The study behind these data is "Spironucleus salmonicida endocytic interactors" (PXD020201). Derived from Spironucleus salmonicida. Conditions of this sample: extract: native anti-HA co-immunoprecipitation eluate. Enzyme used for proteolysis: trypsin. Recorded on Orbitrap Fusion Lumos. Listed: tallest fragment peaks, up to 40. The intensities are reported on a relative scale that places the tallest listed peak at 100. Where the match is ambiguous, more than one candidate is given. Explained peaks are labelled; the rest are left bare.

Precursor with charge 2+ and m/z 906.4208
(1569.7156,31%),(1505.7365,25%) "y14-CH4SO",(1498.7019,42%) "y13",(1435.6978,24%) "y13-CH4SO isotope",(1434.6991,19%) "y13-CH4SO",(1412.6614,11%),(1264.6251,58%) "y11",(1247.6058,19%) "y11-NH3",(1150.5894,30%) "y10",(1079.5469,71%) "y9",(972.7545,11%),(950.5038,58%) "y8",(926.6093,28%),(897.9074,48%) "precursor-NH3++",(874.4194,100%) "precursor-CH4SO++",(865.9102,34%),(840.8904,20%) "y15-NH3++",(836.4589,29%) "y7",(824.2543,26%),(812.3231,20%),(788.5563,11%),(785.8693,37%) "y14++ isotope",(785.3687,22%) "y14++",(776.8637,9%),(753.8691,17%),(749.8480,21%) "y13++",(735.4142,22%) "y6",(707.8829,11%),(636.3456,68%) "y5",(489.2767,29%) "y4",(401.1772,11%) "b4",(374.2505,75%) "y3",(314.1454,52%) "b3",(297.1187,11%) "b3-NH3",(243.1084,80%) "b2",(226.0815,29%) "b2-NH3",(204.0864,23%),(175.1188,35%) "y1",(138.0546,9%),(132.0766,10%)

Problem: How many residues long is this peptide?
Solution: Length: 16 residues.

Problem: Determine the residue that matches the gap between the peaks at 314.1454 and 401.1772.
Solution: Difference 87.0318, in line with serine (S) (residue mass 87.0320).

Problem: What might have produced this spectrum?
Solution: {"NQASM[+15.9949]NAENTVFDAKR": 0.99}

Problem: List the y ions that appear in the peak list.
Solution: y1, y3, y4, y5, y6, y7, y8, y9, y10, y11, y13 and y14.